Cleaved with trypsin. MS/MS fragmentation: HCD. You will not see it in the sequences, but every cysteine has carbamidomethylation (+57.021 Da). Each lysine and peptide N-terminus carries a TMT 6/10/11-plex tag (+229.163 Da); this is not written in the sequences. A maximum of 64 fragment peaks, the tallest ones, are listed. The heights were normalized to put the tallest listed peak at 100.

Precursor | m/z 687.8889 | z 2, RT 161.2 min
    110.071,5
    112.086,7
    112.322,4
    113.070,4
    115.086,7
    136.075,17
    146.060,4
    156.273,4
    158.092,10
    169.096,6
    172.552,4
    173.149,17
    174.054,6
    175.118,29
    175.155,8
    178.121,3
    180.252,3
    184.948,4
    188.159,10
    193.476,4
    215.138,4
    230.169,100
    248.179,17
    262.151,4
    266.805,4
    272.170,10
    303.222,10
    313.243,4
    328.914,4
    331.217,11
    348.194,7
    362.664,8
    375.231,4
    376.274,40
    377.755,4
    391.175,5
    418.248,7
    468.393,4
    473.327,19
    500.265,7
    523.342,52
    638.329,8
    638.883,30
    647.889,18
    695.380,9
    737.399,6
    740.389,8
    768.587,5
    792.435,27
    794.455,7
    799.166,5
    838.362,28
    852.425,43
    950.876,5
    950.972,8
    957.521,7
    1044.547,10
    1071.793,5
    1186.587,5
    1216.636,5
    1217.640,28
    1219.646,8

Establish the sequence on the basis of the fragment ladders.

For the precursor at m/z 687.8889 in charge state 2+, the neutral mass is 1373.763 Da.

Starting from water plus a proton (19.018), the y series reads from the C-terminus:
y1 376.274: +357.256 = K(+229.16)
y2 523.342: +147.068 = F
y? 794.455: +271.113 = a gap that may be D + R (this step gives no order)
y? 957.521: +163.066 = Y
y? 1044.547: +87.026 = S
Interval from the last y ion to the full peptide (MH+): 330.22 = T with the terminal +229.16

Reading from the N-terminal end, the b series starts at a proton (1.007):
b1 331.217: +330.210 = T with the terminal +229.16
b2 418.248: +87.031 = S
b4 638.329: +220.081 = a gap that may be G + Y (this step gives no order)
b5 737.399: +99.070 = V
b6 852.425: +115.026 = D
Final b -> MH+ less water: 504.33 = a gap that may be F + K(+229.16) (this step gives no order)

Across the two ladders, b 638.329 to the complement of y 794.455: 57.01 = G

So the match is TSYGVDFK, and its mass works out to 1373.760 Da.

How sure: 0.99
Labelled peaks: [(136.075, "Imm-Y"), (230.169, "intact tag"), (303.222, "a_1"), (331.217, "b_1"), (376.274, "y_1"), (418.248, "b_2"), (523.342, "y_2"), (638.329, "b_4"), (737.399, "b_5"), (794.455, "y_5"), (852.425, "b_6"), (957.521, "y_6"), (1044.547, "y_7")]